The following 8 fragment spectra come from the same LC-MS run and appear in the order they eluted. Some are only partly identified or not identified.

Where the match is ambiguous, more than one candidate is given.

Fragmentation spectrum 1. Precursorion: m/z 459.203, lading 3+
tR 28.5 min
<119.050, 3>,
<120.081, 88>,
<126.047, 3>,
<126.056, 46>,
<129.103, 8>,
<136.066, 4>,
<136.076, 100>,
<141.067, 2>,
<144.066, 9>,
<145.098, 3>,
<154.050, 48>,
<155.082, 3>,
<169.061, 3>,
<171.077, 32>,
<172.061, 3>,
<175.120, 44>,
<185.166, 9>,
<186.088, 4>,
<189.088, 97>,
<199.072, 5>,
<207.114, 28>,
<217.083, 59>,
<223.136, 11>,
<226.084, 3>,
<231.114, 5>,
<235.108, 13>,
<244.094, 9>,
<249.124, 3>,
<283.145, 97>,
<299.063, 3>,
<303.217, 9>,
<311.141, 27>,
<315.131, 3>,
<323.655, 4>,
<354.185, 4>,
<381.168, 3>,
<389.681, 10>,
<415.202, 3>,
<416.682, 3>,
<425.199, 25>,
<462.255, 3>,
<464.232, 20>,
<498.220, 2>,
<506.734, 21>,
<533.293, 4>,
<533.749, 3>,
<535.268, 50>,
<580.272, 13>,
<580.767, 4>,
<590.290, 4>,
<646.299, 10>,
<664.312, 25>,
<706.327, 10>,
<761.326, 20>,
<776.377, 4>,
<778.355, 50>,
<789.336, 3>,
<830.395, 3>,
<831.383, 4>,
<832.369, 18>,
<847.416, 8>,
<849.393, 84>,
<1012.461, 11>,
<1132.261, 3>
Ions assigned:
120.081: imm F
136.076: imm Y
175.120: y1
189.088: a2
199.072: b2-H2O
207.114: internal YA-CO
217.083: b2
235.108: internal YA
283.145: internal FY-CO
303.217: y2
311.141: internal FY
323.655: y5-NH3 2+
381.168: y6-NH3 2+
389.681: y6 2+
416.682: y7-NH3 2+
425.199: y7 2+
498.220: y8-NH3 2+
506.734: y8 2+
580.272: y9 2+
646.299: y5-NH3
761.326: y6-NH3
778.355: y6
831.383: y7-H2O
832.369: y7-NH3
849.393: y7
1012.461: y8
Potential peptides:
1. SEFYAN[+0.9840]EAC[+57.0215]KR (98%)

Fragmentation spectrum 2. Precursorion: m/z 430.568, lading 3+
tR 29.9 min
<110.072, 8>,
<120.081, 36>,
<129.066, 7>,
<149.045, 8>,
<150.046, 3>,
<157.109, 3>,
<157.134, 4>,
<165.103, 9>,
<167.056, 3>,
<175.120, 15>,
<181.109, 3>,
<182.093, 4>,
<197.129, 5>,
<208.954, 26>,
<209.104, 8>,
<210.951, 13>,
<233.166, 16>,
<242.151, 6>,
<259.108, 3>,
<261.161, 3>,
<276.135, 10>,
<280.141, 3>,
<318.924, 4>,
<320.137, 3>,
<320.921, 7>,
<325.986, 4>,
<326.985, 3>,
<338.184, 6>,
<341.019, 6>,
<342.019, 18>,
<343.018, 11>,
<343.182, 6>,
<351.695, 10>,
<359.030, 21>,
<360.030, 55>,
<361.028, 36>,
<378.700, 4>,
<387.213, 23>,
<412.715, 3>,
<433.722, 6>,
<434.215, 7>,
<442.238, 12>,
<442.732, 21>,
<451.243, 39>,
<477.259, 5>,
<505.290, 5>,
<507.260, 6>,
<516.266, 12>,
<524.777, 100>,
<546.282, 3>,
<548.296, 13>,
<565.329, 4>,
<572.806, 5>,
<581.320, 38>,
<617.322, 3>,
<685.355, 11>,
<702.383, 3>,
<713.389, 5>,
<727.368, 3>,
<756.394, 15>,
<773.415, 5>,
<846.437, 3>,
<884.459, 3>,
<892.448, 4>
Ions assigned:
110.072: imm H
120.081: imm F
129.066: b2
157.109: y1-H2O
175.120: y1
181.109: internal AH-CO
209.104: internal AH
233.166: internal LF-CO
242.151: b3
261.161: internal LF
276.135: internal FQ
280.141: internal AHA
338.184: y2
343.182: y5-NH3 2+
351.695: y5 2+
378.700: y6-NH3 2+
387.213: y6 2+
442.732: y7-NH3 2+
451.243: y7 2+
477.259: y3-NH3
516.266: y8-NH3 2+
524.777: y8 2+
548.296: y4-NH3
572.806: y9-NH3 2+
581.320: y9 2+
685.355: y5-NH3
702.383: y5
756.394: y6-NH3
773.415: y6
884.459: y7-NH3
Potential peptides:
1. GALFQAHARYR (99%)

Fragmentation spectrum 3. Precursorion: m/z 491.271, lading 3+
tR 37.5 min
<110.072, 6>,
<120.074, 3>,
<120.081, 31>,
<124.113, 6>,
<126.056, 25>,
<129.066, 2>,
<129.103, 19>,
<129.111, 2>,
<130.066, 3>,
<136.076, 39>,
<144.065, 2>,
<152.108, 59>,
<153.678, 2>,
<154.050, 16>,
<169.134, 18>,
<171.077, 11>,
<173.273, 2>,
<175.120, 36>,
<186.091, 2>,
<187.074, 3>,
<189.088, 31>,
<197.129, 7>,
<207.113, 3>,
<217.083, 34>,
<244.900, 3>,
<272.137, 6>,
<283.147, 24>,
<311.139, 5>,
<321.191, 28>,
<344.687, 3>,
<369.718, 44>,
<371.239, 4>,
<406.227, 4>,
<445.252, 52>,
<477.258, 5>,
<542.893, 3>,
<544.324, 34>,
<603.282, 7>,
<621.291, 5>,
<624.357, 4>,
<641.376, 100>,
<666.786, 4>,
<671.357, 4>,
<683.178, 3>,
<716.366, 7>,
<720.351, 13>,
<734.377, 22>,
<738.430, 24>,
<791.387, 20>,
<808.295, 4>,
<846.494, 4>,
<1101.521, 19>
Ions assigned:
136.076: imm Y
169.134: internal PV-CO
175.120: y1
187.074: internal GE
197.129: internal PV
272.137: y2-NH3
321.191: y6 2+
369.718: y7 2+
445.252: y4
544.324: y5
603.282: b5-H2O
621.291: b5
641.376: y6
716.366: b6-H2O
734.377: b6
738.430: y7
Potential peptides:
1. [+42.0106]-YKGETLPPVGVNR (99%)

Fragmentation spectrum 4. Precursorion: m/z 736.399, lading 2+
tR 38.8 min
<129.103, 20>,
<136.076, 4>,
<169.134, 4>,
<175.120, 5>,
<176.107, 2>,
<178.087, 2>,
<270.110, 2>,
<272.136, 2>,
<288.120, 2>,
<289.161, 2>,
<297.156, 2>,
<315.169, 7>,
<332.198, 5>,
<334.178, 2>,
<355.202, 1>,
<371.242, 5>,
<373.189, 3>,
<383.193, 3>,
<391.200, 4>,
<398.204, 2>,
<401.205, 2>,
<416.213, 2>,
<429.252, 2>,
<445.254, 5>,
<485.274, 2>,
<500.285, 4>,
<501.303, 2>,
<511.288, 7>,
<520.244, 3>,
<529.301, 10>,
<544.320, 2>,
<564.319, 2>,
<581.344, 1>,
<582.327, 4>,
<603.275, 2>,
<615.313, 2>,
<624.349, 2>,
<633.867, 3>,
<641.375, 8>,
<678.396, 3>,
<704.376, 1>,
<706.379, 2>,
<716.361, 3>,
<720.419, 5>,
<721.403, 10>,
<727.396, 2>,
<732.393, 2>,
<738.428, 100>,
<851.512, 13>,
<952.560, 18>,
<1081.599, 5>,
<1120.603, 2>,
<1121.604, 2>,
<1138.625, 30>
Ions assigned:
136.076: imm Y
175.120: y1
178.087: a1
270.110: internal GET-H2O
272.136: y2-NH3
288.120: internal GET
289.161: y2
297.156: internal KGE-H2O
315.169: internal KGE
334.178: b2
373.189: b3-H2O
391.200: b3
401.205: internal GETL
416.213: b7 2+
445.254: y4
520.244: b4
544.320: y5
564.319: internal PPVGVN
603.275: b5-H2O
624.349: y6-NH3
633.867: y12 2+
641.375: y6
716.361: b6-H2O
721.403: y7-NH3
727.396: precursor-H2O 2+
738.428: y7
851.512: y8
952.560: y9
1081.599: y10
1120.603: y11-H2O
1121.604: y11-NH3
1138.625: y11
Potential peptides:
1. [+42.0106]-YKGETLPPVGVNR (99%)

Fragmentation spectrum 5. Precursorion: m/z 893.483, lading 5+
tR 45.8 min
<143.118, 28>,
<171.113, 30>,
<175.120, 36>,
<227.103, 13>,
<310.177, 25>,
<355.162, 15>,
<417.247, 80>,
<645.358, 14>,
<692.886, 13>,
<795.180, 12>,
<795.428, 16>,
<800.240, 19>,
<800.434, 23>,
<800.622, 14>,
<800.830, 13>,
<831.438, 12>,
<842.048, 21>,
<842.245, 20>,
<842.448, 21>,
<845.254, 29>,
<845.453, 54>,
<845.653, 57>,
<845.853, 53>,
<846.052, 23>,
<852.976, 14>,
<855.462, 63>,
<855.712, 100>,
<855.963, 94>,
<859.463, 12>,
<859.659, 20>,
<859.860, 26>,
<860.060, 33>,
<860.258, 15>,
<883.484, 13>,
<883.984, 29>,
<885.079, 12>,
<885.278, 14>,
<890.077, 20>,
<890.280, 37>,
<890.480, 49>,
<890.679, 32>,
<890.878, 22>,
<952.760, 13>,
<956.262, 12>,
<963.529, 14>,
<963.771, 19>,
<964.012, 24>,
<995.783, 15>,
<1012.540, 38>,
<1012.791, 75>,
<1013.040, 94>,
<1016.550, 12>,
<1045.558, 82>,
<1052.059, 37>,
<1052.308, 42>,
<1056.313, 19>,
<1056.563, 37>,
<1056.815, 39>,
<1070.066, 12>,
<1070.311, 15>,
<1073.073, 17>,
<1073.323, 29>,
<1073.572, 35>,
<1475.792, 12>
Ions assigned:
143.118: a2
171.113: b2
175.120: y1
417.247: y3
645.358: y5
845.254: y37 5+
845.453: y37 5+ iso1
845.653: y37 5+ iso2
845.853: y37 5+ iso3
852.976: b16 2+
859.463: y38 5+
859.659: y38 5+ iso1
859.860: y38 5+ iso2
860.060: y38 5+ iso3
890.077: precursor-NH3 5+
890.280: precursor-NH3 5+ iso1
890.480: precursor-NH3 5+ iso2
890.679: precursor-NH3 5+ iso3
1045.558: y9
Potential peptides:
1. GLAPEQPVTLRASLRDEKGALFQAHARYRADTLGELDLER (60%)

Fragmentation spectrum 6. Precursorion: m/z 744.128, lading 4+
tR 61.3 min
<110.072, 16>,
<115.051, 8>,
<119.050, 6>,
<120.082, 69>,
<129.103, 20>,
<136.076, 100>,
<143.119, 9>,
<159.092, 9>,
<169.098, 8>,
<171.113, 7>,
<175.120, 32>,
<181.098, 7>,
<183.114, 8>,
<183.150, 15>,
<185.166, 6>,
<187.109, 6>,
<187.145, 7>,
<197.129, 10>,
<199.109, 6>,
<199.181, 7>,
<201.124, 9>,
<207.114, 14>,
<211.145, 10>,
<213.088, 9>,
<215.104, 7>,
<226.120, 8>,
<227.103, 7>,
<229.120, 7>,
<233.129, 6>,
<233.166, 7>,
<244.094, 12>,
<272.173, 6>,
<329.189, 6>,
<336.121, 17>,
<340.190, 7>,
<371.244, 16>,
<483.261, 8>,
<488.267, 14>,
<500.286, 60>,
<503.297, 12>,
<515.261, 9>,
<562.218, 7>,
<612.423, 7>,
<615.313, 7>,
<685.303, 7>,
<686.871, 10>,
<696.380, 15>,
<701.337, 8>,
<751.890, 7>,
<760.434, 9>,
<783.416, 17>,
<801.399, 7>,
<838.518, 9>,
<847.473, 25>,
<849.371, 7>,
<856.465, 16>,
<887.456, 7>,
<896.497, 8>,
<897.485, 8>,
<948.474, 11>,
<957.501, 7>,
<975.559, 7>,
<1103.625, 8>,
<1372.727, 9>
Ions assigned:
120.082: imm F
136.076: imm Y
175.120: y1
183.150: internal PL-CO
187.109: internal VD-CO
197.129: internal PV
201.124: internal DI-CO
211.145: internal PL
213.088: internal PD
215.104: internal VD
229.120: internal DI
244.094: internal DQ
336.121: b3
340.190: internal PLE
483.261: y4-NH3
500.286: y4
686.871: y12 2+
760.434: y6
847.473: y7
849.371: b8
856.465: y15 2+
948.474: y17-NH3 2+
975.559: y8
1103.625: y9
1372.727: y12
Potential peptides:
1. DGYADIVDVLNSPLEGPDQKSFIPVER (90%)

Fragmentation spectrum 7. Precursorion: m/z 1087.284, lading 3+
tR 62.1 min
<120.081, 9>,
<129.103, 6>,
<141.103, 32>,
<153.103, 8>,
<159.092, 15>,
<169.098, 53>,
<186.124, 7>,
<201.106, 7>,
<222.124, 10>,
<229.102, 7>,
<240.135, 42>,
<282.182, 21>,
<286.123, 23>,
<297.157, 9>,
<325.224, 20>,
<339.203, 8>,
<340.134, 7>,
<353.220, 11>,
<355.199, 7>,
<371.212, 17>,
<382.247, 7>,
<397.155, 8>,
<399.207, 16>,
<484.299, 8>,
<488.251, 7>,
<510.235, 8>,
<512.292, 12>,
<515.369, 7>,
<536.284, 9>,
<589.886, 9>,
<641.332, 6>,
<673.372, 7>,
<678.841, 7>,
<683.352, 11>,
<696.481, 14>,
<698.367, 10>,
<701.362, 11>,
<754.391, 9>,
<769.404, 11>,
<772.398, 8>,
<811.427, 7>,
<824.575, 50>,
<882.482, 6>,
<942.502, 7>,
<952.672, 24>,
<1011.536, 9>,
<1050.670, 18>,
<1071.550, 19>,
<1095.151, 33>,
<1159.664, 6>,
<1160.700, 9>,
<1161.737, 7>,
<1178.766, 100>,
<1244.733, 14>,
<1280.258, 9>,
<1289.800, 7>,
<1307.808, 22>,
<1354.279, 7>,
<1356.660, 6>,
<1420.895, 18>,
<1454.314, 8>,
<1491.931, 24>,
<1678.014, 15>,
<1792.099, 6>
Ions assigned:
120.081: imm F
129.103: y1-H2O
141.103: a2
159.092: imm W
169.098: b2
201.106: internal PM-CO
222.124: b3-H2O
229.102: internal PM
240.135: b3
282.182: internal PAL
286.123: internal PMG
325.224: a4
339.203: internal PALG
353.220: b4
355.199: internal PEK
371.212: internal LWA
399.207: internal PMGL
512.292: internal PMGLL
515.369: y4
536.284: b7-H2O
589.886: y10 2+
673.372: a8
683.352: b8-H2O
698.367: internal PMGLLW
701.362: b8
754.391: b9-H2O
772.398: b9
824.575: y7
942.502: b11
952.672: y8
1071.550: b12
1095.151: y19 2+
1159.664: y20 2+
1161.737: y10-NH3
1178.766: y10
1244.733: y22 2+
1289.800: y11-H2O
1307.808: y11
1356.660: b15
1420.895: y12
1454.314: y27 2+
1491.931: y13
1678.014: y14
Potential peptides:
1. APALGGSFAGLEPMGLLWALEPEKPLVRLVK (99%)

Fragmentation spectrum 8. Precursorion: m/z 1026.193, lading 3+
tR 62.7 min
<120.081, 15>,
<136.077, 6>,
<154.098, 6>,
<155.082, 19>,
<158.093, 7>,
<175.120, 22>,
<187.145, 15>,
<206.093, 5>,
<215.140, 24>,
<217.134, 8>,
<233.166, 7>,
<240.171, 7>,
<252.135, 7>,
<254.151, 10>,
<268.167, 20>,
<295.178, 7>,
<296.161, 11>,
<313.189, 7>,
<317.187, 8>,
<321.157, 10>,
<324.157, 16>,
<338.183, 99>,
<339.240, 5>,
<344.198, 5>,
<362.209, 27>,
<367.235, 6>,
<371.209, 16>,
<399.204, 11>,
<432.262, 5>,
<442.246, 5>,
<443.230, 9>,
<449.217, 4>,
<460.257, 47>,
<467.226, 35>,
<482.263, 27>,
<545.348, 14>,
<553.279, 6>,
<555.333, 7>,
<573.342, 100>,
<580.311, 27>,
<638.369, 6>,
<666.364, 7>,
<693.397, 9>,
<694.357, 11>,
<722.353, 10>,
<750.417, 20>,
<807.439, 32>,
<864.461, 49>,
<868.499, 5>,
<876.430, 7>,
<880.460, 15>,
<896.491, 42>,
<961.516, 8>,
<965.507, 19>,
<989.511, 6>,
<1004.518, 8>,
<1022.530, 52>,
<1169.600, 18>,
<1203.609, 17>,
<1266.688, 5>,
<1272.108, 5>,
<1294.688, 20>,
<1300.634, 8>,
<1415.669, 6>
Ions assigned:
120.081: imm F
136.077: imm Y
155.082: internal PG
158.093: y1-NH3
175.120: y1
187.145: internal TL-CO
215.140: internal TL
252.135: internal PGP
268.167: internal PGI
296.161: b3-H2O
321.157: y2-NH3
324.157: internal PPE
338.183: y2
344.198: internal TLF-H2O
362.209: internal TLF
367.235: internal PGIV
399.204: internal PGPF
443.230: b4-H2O
449.217: y3-H2O
467.226: y3
482.263: internal PGIVD
553.279: internal PGPFPG
580.311: y4
693.397: y5
750.417: y6
807.439: y7
864.461: y8
965.507: y9
1004.518: y10-H2O
1022.530: y10
1169.600: y11
1203.609: y23 2+
1300.634: y12
1415.669: y13
Potential peptides:
1. [+42.0106]-GTLFLPPEPGPFPGIVDMFGTGGGLLEYR (99%)

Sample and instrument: The sample was taken from Homo sapiens. The enzyme used for digestion was trypsin. Fragmentation mode: HCD.